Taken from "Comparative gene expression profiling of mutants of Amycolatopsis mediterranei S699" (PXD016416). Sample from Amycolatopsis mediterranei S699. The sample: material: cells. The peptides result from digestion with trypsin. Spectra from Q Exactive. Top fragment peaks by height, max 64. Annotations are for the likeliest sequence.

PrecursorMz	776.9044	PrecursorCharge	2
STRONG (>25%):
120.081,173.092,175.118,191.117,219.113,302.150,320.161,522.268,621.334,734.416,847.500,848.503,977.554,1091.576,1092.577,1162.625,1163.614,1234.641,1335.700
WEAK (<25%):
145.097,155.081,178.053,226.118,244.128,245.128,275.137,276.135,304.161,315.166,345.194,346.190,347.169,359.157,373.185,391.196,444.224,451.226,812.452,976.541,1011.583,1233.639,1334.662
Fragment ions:
immonium F	120.081
int. AT-CO	145.097
int. AT-H2O	155.081
int. AT	173.092
y1	175.118
a2	191.117
b2	219.113
int. ATA-H2O	226.118
int. ATA	244.128
b3-H2O	302.150
y2	304.161
int. ATAA	315.166
b3	320.161
int. TAAD	359.157
b4-H2O	373.185
b4	391.196
b5-H2O	444.224
y3	451.226
y4	522.268
y5	621.334
y6	734.416
y7	847.500
y8	976.541
y9	1091.576
y11	1233.639
Call: FATAADELLVAFER
Reliability: 99%
PTMs: none
Theoretical neutral mass: 1551.7933 Da
Precursor error: +0.6 ppm
Cleavages seen: 12 of 13
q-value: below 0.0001
Protein: Adenylosuccinate lyase (RAM_46505, A0A9R0P7W0)
Protein positions: 164-177
Species: Amycolatopsis mediterranei
Precursor neutral mass: 1551.794 Da